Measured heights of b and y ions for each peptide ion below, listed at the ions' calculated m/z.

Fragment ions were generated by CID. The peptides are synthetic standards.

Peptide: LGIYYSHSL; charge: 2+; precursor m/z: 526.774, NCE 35
[
284.197 = 280 = b3
356.193 = 80 = y3
441.721 = 200 = y7²⁺
443.225 = 320 = y4
447.260 = 320 = b4
461.227 = 320 = b8²⁺
470.232 = 320 = y8²⁺
606.288 = 999 = y5
610.324 = 160 = b5
769.352 = 759 = y6
834.414 = 80 = b7
882.436 = 120 = y7
921.446 = 80 = b8
939.457 = 240 = y8
]

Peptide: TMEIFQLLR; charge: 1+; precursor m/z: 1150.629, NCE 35
[
362.138 = 40 = b3
401.287 = 20 = y3
475.222 = 50 = b4
529.346 = 40 = y4
622.291 = 30 = b5
676.414 = 70 = y5
750.349 = 90 = b6
789.498 = 999 = y6
863.433 = 160 = b7
918.541 = 50 = y7
976.517 = 50 = b8
1049.581 = 70 = y8
]

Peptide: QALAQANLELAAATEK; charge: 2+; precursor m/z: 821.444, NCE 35
[
313.187 = 160 = b3
377.203 = 200 = y3
384.224 = 120 = b4
448.240 = 240 = y4
512.283 = 160 = b5
519.277 = 360 = y5
565.806 = 40 = y11²⁺
583.320 = 160 = b6
590.314 = 400 = y6
629.836 = 120 = y12²⁺
665.354 = 200 = y13²⁺
697.363 = 200 = b7
703.398 = 559 = y7
721.896 = 360 = y14²⁺
757.415 = 519 = y15²⁺
810.447 = 320 = b8
832.441 = 440 = y8
939.489 = 320 = b9
945.525 = 599 = y9
1052.573 = 160 = b10
1059.568 = 639 = y10
1123.611 = 240 = b11
1130.605 = 999 = y11
1194.648 = 120 = b12
1258.664 = 480 = y12
1265.685 = 120 = b13
1329.701 = 280 = y13
1366.733 = 120 = b14
1442.785 = 160 = y14
1495.775 = 80 = b15
]

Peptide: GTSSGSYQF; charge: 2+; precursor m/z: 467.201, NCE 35
[
159.076 = 41 = b2
166.086 = 816 = y1
294.145 = 184 = y2
333.140 = 122 = b4
390.162 = 102 = b5
457.208 = 734 = y3
477.194 = 285 = b6
544.240 = 122 = y4
601.262 = 204 = y5
640.257 = 143 = b7
688.294 = 143 = y6
768.316 = 999 = b8
775.326 = 122 = y7
]